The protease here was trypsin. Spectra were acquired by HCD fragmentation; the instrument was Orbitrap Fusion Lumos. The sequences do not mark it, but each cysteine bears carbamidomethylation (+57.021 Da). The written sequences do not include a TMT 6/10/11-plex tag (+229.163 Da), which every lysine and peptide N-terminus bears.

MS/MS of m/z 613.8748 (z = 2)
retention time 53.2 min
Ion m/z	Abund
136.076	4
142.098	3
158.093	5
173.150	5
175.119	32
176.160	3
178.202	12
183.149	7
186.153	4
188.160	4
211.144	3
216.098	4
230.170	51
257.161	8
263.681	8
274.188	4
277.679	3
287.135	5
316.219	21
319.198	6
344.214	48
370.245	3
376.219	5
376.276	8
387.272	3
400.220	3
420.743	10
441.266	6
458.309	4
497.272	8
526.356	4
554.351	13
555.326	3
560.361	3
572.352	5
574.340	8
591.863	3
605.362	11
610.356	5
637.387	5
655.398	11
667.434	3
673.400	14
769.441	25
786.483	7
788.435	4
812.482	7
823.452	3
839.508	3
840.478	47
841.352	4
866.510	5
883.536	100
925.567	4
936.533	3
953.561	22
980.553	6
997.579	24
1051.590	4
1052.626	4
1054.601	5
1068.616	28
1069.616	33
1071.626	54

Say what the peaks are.
175.12 -> y1, 274.19 -> y2, 387.27 -> y3, 458.31 -> y4, 572.35 -> y5, 673.40 -> y6, 786.48 -> y7, 883.54 -> y8, 344.21 -> b1, 441.27 -> b2, 554.35 -> b3, 655.40 -> b4, 769.44 -> b5, 840.48 -> b6, 953.56 -> b7, 1052.63 -> b8, 158.09 -> y1-NH3, 257.16 -> y2-NH3, 370.25 -> y3-NH3, 555.33 -> y5-NH3, 866.51 -> y8-NH3, 637.39 -> b4-H2O, 823.45 -> b6-NH3, 936.53 -> b7-NH3, 316.22 -> a1, 526.36 -> a3, 812.48 -> a6, 925.57 -> a7, 605.36 -> precursor-NH3^2, 183.15 -> internal PI-CO, 211.14 -> internal PI, 216.10 -> internal TN, 287.14 -> internal TNA, 400.22 -> internal ITNA, 497.27 -> internal PITNA, 610.36 -> internal PITNAL, 230.17 -> intact tag

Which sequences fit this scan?
NPITNALVR
ID confidence: 99%

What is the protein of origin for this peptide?
N-fatty-acyl-amino acid synthase/hydrolase PM20D1 (Pm20d1, Q8C165), residues 328 to 336.

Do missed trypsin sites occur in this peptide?
No missed sites.